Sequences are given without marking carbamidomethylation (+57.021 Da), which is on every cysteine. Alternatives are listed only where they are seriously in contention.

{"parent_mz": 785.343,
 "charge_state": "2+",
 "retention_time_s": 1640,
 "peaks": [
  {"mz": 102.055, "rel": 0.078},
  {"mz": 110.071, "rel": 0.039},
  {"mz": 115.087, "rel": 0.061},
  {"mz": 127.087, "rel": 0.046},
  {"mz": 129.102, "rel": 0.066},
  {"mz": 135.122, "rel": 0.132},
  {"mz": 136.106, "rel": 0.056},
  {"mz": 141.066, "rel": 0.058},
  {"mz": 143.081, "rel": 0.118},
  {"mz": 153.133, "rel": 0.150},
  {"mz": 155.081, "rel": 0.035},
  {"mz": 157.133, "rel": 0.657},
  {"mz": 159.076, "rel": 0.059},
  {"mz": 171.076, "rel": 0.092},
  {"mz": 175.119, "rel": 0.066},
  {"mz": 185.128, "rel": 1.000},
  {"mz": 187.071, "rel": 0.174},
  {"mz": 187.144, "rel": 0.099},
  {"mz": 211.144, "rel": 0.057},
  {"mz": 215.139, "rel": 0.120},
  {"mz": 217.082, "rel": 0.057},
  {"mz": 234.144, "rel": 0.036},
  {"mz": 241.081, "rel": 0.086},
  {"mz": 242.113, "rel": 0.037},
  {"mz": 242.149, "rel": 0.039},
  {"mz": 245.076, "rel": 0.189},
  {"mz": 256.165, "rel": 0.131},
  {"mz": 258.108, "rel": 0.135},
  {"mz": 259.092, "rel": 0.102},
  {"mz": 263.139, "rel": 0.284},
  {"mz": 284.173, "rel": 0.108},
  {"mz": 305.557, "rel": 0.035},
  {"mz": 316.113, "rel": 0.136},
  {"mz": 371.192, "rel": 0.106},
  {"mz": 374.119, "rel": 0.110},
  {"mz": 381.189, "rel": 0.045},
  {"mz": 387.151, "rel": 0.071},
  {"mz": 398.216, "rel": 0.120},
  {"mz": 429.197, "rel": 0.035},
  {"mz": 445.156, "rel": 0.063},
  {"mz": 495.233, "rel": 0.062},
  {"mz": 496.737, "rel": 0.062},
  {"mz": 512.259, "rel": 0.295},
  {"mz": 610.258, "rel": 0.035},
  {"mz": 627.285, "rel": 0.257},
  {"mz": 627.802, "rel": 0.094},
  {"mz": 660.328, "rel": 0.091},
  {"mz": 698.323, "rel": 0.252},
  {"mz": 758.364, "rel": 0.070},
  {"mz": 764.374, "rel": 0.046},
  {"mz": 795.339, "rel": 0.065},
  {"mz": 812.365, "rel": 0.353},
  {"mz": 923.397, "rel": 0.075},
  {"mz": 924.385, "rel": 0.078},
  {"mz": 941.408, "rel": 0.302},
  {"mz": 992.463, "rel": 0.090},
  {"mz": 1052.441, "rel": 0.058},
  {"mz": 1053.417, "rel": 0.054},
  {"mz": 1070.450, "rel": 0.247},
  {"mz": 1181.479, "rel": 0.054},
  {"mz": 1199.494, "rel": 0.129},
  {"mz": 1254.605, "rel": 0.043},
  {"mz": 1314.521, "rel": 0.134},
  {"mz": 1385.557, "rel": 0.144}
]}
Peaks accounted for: immonium E = 102.055, AA-CO internal = 115.087, y_1-H2O+ = 135.122, y_1-NH3+ = 136.106, AA internal = 143.081, y_1+ = 153.133, a_2+ = 157.133, AD-CO internal = 159.076, b_2+ = 185.128, AD internal = 187.071, DE-CO internal = 217.082, EE-H2O internal = 241.081, DE internal = 245.076, b_3+ = 256.165, AAD internal = 258.108, EE internal = 259.092, y_2+ = 284.173, ADE internal = 316.113, b_4+ = 371.192, DEE internal = 374.119, y_3-NH3+ = 381.189, AADE internal = 387.151, y_3+ = 398.216, ADEE internal = 445.156, y_4-NH3+ = 495.233, y_4+ = 512.259, y_5-NH3+ = 610.258, y_5+ = 627.285, y_6+ = 698.323, y_7-NH3+ = 795.339, y_7+ = 812.365, y_8-H2O+ = 923.397, y_8-NH3+ = 924.385, y_8+ = 941.408, y_9-H2O+ = 1052.441, y_9-NH3+ = 1053.417, y_9+ = 1070.450, y_10-H2O+ = 1181.479, y_10+ = 1199.494, y_11+ = 1314.521, y_12+ = 1385.557
Top candidate: LAADEEENADNNMK(+6.02)
Chance of being right: 0.99
Modifications: a heavy SILAC label on K14; Cleavages seen: 12 of 13; Organism: Mus musculus

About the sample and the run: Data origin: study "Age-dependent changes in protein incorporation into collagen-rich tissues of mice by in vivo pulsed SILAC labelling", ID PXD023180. This one is from Mus musculus. Recorded for this sample: treatment: pulsed SILAC heavy lysine diet. Enzyme used for proteolysis: trypsin. Fragmentation used: HCD.